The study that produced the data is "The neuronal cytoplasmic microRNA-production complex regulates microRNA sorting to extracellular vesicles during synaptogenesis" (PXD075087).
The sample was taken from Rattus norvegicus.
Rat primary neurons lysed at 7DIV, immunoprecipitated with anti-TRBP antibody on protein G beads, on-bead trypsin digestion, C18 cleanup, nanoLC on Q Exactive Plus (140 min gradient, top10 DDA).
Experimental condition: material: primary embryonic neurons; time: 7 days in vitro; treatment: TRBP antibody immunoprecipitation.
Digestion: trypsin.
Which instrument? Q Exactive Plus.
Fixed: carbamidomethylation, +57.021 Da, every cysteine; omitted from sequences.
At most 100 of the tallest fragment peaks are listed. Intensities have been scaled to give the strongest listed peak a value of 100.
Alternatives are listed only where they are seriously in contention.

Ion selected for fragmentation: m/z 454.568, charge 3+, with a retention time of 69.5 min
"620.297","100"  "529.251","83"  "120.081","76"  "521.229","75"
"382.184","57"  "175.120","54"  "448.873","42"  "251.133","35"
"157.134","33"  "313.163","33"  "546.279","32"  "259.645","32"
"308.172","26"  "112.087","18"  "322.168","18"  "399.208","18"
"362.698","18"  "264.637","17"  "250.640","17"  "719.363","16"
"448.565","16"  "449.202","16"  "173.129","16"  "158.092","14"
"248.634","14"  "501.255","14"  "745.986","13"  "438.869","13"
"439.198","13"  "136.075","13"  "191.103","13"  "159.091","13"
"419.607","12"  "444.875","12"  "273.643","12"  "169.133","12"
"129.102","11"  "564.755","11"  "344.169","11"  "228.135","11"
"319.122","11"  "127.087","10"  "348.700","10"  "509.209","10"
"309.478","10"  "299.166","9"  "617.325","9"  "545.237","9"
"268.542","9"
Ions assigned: 112.09 (imm. R-NH3) | 120.08 (imm. F) | 158.09 (y_1-NH3) | 159.09 (imm. W) | 175.12 (y_1) | 191.10 (b_3-H2O²⁺) | 264.64 (b_4-H2O²⁺) | 273.64 (b_4²⁺) | 313.16 (b_5-H2O²⁺) | 322.17 (b_5²⁺) | 344.17 (y_2-NH3) | 362.70 (b_6-H2O²⁺) | 382.18 (b_3-NH3) | 399.21 (b_3) | 448.57 (precursor-H2O³⁺) | 501.26 (b_8²⁺) | 521.23 (y_3) | 529.25 (b_4-NH3) | 546.28 (b_4) | 617.33 (y_9²⁺) | 620.30 (y_4) | 719.36 (y_5)
Sequences that fit: {"QNRFPVVCWR": "near certain, 99%"}
Theoretical neutral mass: 1360.6823 Da | Intensity explained: 63% | Backbone bonds with an ion: 8 of 9 | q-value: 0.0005 | Neutral mass: 1360.682 Da